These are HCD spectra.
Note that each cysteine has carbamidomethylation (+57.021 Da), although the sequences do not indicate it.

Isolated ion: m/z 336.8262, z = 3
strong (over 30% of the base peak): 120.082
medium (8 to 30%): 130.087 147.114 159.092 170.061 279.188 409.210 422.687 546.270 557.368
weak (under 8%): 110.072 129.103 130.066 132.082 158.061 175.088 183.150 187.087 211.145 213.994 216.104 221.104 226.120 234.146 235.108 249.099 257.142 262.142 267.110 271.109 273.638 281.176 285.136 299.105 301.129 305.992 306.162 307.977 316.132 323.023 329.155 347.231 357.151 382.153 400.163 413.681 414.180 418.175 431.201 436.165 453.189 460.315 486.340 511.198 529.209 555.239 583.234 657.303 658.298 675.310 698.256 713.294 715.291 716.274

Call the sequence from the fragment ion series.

The precursor has m/z 336.8262 and charge 3+, which gives a neutral mass of 1007.457 Da.

Start at 19.018 (water plus a proton) and follow the y series from the C-terminus:
y1 147.114: +128.096 = K
y2 262.142: +115.028 = D
y3 409.210: +147.068 = F
y4 546.270: +137.060 = H
y5 675.310: +129.040 = E
MH+ exceeds the last y ion by 333.15, corresponding to a gap that fits F + W (order open)

From these steps alone: [gap 333.15]EHFDK.

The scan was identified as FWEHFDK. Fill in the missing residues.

333.15 Da is FW, whose residues add up to 333.148.
Peptide mass: 1007.450 Da (calculated).

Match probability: 99%
Labelled peaks: 110.07 (H immonium), 120.08 (F immonium), 129.10 (y1-H2O), 130.09 (y1-NH3), 147.11 (y1), 159.09 (W immonium), 249.10 (int. EH-H2O), 257.14 (int. HF-CO), 262.14 (y2), 267.11 (int. EH), 273.64 (y4++), 285.14 (int. HF), 306.16 (a2), 316.13 (int. WE), 329.16 (y5-H2O++), 400.16 (int. HFD), 409.21 (y3), 414.18 (int. EHF), 422.69 (y6-NH3++), 431.20 (y6++), 453.19 (int. WEH), 529.21 (int. EHFD), 546.27 (y4), 657.30 (y5-H2O), 675.31 (y5)